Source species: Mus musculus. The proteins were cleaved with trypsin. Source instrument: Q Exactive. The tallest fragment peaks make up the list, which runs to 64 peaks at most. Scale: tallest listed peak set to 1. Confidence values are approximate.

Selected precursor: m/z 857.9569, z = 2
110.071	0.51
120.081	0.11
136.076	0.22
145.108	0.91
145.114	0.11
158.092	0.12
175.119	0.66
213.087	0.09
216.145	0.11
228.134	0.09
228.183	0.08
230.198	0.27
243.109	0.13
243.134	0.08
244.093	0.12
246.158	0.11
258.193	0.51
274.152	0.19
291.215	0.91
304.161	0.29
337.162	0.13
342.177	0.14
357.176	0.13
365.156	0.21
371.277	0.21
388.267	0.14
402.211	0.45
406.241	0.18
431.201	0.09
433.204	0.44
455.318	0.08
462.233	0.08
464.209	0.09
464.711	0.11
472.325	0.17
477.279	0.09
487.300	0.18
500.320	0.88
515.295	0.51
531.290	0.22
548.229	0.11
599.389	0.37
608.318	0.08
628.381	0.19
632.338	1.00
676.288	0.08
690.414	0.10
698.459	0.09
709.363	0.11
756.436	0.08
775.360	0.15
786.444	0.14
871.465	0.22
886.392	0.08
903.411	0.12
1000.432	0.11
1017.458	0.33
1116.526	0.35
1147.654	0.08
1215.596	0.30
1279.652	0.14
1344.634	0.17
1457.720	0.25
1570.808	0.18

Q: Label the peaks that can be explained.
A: 145.108 cleaved tag; 158.092 y1-NH3; 175.119 y1; 228.134 int QV; 230.198 a1; 243.109 int NQ; 243.134 int LE; 244.093 int QD; 258.193 b1; 304.161 y2; 342.177 int VNQ; 371.277 b2; 433.204 y3; 472.325 a3; 500.320 b3; 548.229 y4; 599.389 b4; 676.288 y5; 698.459 b5; 775.360 y6; 886.392 y7-NH3; 903.411 y7; 1000.432 y8-NH3; 1017.458 y8; 1116.526 y9; 1215.596 y10; 1344.634 y11; 1457.720 y12

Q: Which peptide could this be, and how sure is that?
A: (itraq4)-ILEVVNQVQDEER (near certain)

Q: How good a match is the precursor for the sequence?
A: m/z calculated: 857.9582. Resulting error: -1.6 ppm.

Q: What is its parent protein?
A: Endonuclease domain-containing 1 protein (Endod1, Q8C522), residues 282 to 294.

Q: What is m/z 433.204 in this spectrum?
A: m/z 433.204 corresponds to y3, i.e. the last 3 residues (EER), charge 1+.

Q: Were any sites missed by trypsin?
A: No.